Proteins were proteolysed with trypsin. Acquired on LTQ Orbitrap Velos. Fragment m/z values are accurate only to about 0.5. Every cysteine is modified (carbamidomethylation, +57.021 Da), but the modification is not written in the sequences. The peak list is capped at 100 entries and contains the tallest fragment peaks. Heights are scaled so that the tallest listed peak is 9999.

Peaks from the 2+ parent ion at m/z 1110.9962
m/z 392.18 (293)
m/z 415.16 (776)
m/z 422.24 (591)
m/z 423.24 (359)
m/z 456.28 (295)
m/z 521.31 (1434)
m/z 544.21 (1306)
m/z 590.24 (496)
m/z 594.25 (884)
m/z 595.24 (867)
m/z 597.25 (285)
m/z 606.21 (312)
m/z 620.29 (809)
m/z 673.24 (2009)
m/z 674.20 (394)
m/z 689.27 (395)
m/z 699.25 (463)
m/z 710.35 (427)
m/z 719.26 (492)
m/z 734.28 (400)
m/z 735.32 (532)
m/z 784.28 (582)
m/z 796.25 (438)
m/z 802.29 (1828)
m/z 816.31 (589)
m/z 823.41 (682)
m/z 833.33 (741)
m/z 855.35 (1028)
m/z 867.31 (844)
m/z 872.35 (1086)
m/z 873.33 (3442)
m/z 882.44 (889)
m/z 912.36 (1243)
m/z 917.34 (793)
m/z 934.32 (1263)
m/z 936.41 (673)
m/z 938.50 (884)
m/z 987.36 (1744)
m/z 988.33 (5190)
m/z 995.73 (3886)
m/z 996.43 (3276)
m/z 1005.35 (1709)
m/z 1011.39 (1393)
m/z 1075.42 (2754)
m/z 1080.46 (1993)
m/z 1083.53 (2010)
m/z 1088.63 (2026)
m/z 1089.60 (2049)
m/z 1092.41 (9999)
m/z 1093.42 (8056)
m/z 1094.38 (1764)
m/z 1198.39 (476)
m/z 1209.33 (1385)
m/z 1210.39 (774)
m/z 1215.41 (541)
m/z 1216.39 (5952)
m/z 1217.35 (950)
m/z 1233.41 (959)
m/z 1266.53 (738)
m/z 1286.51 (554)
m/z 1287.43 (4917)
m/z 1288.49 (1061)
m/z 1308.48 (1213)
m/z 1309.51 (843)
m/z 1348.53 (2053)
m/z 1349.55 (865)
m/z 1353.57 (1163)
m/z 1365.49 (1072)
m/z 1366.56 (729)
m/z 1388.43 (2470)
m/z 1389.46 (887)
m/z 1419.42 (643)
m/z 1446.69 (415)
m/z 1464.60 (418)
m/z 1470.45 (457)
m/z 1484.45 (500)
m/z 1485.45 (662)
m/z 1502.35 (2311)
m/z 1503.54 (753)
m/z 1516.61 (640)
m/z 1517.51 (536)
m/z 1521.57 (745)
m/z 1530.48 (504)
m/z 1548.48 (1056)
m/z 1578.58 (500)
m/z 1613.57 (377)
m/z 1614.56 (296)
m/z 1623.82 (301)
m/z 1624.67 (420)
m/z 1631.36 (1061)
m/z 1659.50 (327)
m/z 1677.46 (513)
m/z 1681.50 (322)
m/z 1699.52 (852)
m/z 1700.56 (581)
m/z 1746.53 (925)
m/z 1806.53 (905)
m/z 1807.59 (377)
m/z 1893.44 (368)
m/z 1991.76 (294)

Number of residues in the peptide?
Peptide length = 19 residues.

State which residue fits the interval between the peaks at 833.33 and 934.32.
gap=100.99; residue=threonine (T); residue mass=101.05

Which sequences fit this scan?
VIDFDENTALDDAEEESFR[+6.0201]
ID confidence: confident, 99%

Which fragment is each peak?
415.16 (y3) | 544.21 (y4) | 590.24 (b5) | 673.24 (y5) | 674.20 (y5 isotope) | 719.26 (b6) | 784.28 (y6-H2O) | 802.29 (y6) | 833.33 (b7) | 855.35 (y7-H2O) | 873.33 (y7) | 917.34 (b8-NH3) | 934.32 (b8) | 938.50 (y16-H2O++) | 987.36 (b9-H2O) | 988.33 (y8) | 995.73 (y17-H2O++) | 1005.35 (b9) | 1198.39 (y10-H2O) | 1215.41 (b11-H2O) | 1216.39 (y10) | 1217.35 (y10 isotope) | 1233.41 (b11) | 1287.43 (y11) | 1288.49 (y11 isotope) | 1348.53 (b12) | 1349.55 (b12 isotope) | 1388.43 (y12) | 1389.46 (y12 isotope) | 1419.42 (b13) | 1485.45 (y13-NH3) | 1530.48 (b14-H2O) | 1548.48 (b14) | 1613.57 (y14-H2O) | 1746.53 (y15) | 1806.53 (b16) | 1807.59 (b16 isotope) | 1991.76 (y17-NH3)

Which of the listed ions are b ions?
b5, b6, b7, b8, b9, b11, b12, b13, b14 and b16.

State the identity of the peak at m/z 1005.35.
m/z 1005.35 is identified as b9, representing the first 9 residues (VIDFDENTA), charge 1+.

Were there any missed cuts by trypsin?
The peptide contains none.

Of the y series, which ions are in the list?
y3, y4, y5, y6, y7, y8, y10, y11, y12 and y15.